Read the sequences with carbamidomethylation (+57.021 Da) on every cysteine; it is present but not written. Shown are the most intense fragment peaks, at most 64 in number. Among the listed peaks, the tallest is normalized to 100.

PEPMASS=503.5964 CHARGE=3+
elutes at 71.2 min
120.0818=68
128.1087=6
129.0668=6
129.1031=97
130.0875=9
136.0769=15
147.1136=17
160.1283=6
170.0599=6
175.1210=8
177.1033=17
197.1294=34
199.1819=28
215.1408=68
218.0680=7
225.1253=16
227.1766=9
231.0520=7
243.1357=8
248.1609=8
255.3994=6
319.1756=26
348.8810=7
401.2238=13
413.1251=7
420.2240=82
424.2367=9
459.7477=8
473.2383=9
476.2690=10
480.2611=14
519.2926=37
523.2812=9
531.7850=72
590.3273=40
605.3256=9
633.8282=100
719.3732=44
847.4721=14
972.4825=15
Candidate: ELGFGSAKEAVTGSR (prob. 99%)
Modifications: none
Formula: C64H105N19O23
Precursor error: +2.8 ppm
Share of listed intensity explained: 64%
Organism: Homo sapiens
Residues whose order the peaks leave open: E1-L2, G5-A7, G13-S14
Marked peaks: 633.8282 [y13²⁺]; 420.2240 [y4]; 531.7850 [y11²⁺]; 120.0818 [imm F]; 215.1408 [a2]; 719.3732 [y7]; 590.3273 [y6]; 519.2926 [y5]; 319.1756 [y3]; 225.1253 [b2-H2O]; 972.4825 [b10-H2O]; 847.4721 [y8]; 605.3256 [y12²⁺]; 424.2367 [y8²⁺]; 523.2812 [y11-NH3²⁺]; 175.1210 [y1]; 243.1357 [b2]

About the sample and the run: organism=Homo sapiens. Recorded for this sample: strain: MDA-MB-231 bone tropic 1833 subclone; material: conditioned medium (secretome); treatment: hypoxia (1% oxygen); time: 24 h; medium: serum-free DMEM; method: label-free. The sample was digested using trypsin. Fragmentation type: HCD.